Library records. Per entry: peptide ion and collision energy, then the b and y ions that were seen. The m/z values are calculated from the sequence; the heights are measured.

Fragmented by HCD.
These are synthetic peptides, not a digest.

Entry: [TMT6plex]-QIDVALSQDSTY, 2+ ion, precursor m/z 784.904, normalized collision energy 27
182.081 ... 6 "y1"
283.129 ... 15 "y2"
358.229 ... 3 "b1"
370.161 ... 2 "y3"
471.313 ... 5 "b2"
485.188 ... 1 "y4"
586.340 ... 11 "b3"
613.246 ... 3 "y5"
685.408 ... 28 "b4"
700.278 ... 5 "y6"
756.445 ... 73 "b5"
813.362 ... 2 "y7"
869.529 ... 100 "b6"
956.561 ... 33 "b7"
1084.620 ... 12 "b8"
1199.647 ... 28 "b9"
1286.679 ... 14 "b10"

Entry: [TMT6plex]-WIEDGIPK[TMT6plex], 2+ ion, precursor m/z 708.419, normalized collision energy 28
376.276 ... 4 "y1"
416.250 ... 31 "b1"
473.328 ... 100 "y2"
529.334 ... 21 "b2"
586.413 ... 2 "y3"
643.434 ... 72 "y4"
658.376 ... 16 "b3"
758.461 ... 15 "y5"
773.403 ... 69 "b4"
830.425 ... 10 "b5"
887.504 ... 18 "y6"
943.509 ... 59 "b6"
1000.588 ... 18 "y7"

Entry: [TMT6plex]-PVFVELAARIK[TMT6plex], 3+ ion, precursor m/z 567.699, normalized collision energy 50
327.223 ... 4 "b1"
376.276 ... 86 "y1"
426.291 ... 82 "b2"
450.813 ... 10 "y6++"
489.360 ... 47 "y2"
573.360 ... 100 "b3"
638.403 ... 9 "y9++"
645.461 ... 10 "y3"
672.428 ... 45 "b4"
716.498 ... 5 "y4"
787.535 ... 7 "y5"
801.471 ... 61 "b5"
900.619 ... 14 "y6"
914.555 ... 8 "b6"
1029.662 ... 11 "y7"
1056.629 ... 5 "b8"
1128.730 ... 11 "y8"
1275.799 ... 9 "y9"

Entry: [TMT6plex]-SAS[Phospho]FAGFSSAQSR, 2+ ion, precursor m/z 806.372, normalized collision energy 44
175.119 ... 87 "y1"
262.151 ... 25 "y2"
317.202 ... 100 "b1"
388.239 ... 42 "b2"
390.210 ... 10 "y3"
461.247 ... 17 "y4"
548.279 ... 16 "y5"
635.311 ... 10 "y6"
773.343 ... 4 "b5"
782.379 ... 8 "y7"
830.365 ... 4 "b6"
839.401 ... 13 "y8"
910.438 ... 11 "y9"
1057.506 ... 11 "y10"

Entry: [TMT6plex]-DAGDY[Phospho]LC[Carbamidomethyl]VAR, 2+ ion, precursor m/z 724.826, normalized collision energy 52
175.119 ... 59 "y1"
246.156 ... 16 "y2"
345.197 ... 47 "b1"
416.234 ... 13 "b2"
473.256 ... 10 "b3"
505.255 ... 5 "y4"
588.283 ... 100 "b4"
618.339 ... 3 "y5"
831.312 ... 12 "b5"